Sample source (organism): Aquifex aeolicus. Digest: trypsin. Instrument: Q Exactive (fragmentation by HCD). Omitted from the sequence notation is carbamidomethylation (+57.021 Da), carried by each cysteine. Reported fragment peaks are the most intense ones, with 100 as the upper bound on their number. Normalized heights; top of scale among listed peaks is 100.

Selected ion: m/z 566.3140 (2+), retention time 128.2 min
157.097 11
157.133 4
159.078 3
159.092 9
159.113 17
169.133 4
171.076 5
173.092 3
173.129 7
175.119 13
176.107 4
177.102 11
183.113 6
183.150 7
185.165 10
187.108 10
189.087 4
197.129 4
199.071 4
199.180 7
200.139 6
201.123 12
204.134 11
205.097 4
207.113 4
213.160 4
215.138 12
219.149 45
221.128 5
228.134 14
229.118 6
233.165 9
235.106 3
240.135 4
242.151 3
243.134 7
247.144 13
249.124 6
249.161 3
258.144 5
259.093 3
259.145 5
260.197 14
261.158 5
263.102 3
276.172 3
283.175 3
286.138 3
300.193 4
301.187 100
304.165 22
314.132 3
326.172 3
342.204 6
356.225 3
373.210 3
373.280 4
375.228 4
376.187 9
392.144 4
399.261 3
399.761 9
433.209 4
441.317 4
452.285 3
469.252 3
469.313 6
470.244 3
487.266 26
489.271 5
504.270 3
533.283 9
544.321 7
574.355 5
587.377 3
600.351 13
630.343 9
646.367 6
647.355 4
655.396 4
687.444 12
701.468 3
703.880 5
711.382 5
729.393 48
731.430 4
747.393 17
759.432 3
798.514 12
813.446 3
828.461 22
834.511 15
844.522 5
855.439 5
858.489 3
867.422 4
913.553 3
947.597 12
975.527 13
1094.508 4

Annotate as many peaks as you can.
mz,ion
204.134,y2 +GK
301.187,y3 +P
487.266,y4 +W
600.351,y5 +L
729.393,y6 +E
828.461,y7 +V
975.527,y8 +F
157.097,b2 +GV
304.165,b3 +F
187.108,y2-NH3
283.175,y3-H2O
470.244,y4-NH3
711.382,y6-H2O
276.172,a3
342.204,internal VEL
376.187,internal FVE
489.271,internal FVEL
159.092,W immonium

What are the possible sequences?
- GVFVELWPGK: 0.99

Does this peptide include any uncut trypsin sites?
Zero missed sites.

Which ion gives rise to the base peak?
m/z 301.187 represents y3, namely the last 3 residues (PGK), charge 1+.